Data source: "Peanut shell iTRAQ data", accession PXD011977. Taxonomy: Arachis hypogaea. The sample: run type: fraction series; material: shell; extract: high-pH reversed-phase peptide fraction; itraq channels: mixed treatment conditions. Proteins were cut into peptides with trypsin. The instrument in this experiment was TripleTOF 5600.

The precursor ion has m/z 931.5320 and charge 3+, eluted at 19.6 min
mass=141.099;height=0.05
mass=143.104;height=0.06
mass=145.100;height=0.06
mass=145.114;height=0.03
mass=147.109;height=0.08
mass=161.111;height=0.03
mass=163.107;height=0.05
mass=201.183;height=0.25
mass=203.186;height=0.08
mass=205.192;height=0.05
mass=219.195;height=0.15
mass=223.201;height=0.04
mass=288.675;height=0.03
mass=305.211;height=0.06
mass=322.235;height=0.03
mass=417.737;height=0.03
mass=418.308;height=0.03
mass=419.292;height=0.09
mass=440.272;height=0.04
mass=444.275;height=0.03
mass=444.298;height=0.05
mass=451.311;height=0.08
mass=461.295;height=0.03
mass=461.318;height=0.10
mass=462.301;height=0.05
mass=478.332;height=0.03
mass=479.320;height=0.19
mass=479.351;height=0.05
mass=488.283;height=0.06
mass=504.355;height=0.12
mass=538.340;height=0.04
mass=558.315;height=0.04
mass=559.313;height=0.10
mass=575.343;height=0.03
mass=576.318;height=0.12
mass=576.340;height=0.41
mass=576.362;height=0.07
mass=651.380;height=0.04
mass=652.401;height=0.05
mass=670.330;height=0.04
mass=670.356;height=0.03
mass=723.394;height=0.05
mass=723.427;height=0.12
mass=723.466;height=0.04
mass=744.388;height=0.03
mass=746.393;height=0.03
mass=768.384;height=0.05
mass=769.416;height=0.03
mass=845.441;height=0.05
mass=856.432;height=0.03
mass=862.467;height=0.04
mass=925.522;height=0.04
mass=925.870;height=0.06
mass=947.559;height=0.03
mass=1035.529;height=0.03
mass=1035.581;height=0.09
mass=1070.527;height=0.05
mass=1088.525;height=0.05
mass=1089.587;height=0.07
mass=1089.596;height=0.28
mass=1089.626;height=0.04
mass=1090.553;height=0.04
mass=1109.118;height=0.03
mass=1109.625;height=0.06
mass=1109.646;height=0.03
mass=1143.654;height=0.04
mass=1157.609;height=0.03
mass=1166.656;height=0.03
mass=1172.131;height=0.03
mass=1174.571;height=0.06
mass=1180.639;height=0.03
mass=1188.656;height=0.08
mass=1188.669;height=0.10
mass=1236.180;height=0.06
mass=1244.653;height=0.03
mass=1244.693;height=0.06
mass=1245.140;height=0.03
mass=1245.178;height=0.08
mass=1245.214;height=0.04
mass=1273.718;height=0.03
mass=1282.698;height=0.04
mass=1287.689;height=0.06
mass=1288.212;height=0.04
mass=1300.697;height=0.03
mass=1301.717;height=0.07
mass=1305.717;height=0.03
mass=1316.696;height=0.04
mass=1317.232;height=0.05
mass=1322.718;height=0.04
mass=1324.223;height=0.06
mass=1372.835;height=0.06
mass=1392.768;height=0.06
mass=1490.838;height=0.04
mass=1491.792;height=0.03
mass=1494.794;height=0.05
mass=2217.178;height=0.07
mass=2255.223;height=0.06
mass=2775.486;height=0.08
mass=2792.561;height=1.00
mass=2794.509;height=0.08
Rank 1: [iTRAQ8plex]-NIRMANLAIVC[Carbamidomethyl]SHTVNGVSK[iTRAQ8plex], possible
Ion assignments: 451.311 = y1; 538.340 = y2; 1491.792 = y11; 746.393 = y11²⁺; 559.313 = b7²⁺; 1188.669 = b8; 651.380 = b9²⁺; 2255.223 = b18; 925.522 = parent-H2O³⁺; 305.211 = whole tag